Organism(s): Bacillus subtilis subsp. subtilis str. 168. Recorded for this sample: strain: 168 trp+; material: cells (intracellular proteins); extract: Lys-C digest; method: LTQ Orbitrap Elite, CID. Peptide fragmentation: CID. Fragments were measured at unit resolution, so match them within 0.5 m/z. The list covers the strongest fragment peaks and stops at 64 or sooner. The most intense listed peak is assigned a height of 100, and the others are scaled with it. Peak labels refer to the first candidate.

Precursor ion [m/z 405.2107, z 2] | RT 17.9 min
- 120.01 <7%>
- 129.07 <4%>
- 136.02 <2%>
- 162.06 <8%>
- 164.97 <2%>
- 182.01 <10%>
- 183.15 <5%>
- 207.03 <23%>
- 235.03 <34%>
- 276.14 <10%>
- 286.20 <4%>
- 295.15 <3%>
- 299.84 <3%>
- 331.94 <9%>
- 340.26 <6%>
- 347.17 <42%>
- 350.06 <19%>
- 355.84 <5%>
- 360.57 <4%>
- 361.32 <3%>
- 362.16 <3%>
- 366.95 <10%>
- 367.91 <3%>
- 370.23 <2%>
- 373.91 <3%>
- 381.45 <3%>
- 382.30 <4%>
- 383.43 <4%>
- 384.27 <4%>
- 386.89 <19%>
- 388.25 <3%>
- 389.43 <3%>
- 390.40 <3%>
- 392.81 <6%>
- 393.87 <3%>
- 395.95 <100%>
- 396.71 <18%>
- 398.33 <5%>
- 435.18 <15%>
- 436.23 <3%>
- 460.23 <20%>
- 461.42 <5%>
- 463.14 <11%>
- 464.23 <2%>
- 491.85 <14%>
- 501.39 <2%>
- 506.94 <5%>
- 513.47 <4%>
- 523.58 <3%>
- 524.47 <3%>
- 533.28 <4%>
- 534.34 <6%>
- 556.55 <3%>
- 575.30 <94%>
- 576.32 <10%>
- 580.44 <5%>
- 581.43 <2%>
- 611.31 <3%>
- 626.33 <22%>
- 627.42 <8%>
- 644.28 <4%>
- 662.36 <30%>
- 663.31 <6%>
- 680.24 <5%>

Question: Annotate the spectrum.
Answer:
276.14	y2
347.17	y3
460.23	y4
575.30	y5
662.36	y6
235.03	b2
350.06	b3
463.14	b4
534.34	b5
644.28	y6-H2O
207.03	a2
435.18	a4
331.94	y6++ or b3-H2O
395.95	precursor-H2O++
461.42	y4 iso1
464.23	b4 iso1
576.32	y5 iso1
663.31	y6 iso1

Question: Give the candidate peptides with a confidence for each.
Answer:
1. FSDIATR	98%